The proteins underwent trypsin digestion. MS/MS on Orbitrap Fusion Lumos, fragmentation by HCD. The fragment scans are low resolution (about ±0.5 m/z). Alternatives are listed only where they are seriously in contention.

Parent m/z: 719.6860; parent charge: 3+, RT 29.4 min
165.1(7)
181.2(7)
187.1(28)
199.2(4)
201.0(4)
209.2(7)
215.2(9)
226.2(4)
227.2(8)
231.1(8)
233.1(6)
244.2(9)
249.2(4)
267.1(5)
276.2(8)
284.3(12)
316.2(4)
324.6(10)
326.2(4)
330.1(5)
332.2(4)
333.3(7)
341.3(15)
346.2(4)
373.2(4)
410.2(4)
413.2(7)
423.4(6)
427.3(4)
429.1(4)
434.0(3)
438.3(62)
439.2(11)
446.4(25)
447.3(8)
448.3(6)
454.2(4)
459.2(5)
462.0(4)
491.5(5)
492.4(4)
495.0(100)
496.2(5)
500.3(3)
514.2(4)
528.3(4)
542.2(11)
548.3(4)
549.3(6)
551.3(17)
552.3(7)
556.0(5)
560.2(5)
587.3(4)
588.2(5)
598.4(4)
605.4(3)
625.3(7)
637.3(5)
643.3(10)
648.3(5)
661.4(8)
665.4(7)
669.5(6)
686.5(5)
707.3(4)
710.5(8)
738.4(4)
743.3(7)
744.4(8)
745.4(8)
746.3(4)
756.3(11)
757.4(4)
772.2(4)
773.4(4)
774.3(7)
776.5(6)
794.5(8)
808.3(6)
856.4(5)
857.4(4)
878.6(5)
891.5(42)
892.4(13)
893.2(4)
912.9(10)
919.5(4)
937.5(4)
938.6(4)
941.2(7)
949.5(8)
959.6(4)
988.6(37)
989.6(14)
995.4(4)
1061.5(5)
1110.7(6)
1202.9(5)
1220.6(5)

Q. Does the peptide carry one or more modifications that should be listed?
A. No, there is none to report.

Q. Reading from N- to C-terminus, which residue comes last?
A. The residue is lysine (K).

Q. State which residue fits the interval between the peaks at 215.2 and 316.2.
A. The two peaks differ by 101.0; this matches threonine (T), residue mass 101.0.

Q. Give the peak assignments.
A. y9²⁺ at 495.0; y4 at 438.3; y8 at 891.5; y9 at 988.6; a2 at 187.1; y8²⁺ at 446.4; y3 at 341.3; y9 M+1 at 989.6; y8 M+1 at 892.4; y4 M+1 at 439.2; b7-H2O at 756.3; b6-H2O at 643.3; y16-NH3²⁺ or y16-H2O²⁺ at 912.9; y2 at 244.2; b2 at 215.2; b6 at 661.4; y2-NH3 at 227.2; y7 at 794.5; y6 at 665.4; y5-NH3 at 549.3; y11 at 1220.6; b7-H2O M+1 at 757.4; b3 at 316.2; y2-H2O at 226.2; b4-H2O at 427.3; b8 at 937.5; b8-H2O at 919.5; b5-H2O at 528.3

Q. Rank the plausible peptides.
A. TLTETDLYCEPPEVQPPPK
Est. probability: 0.99
Not ruled out: none

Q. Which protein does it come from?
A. Plexin-B2 (Plxnb2, B2RXS4), residues 1145 to 1163 (shared; other genes: 1).

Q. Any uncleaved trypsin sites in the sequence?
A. Missed sites: 0.

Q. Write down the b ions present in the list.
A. b2, b3, b6 and b8.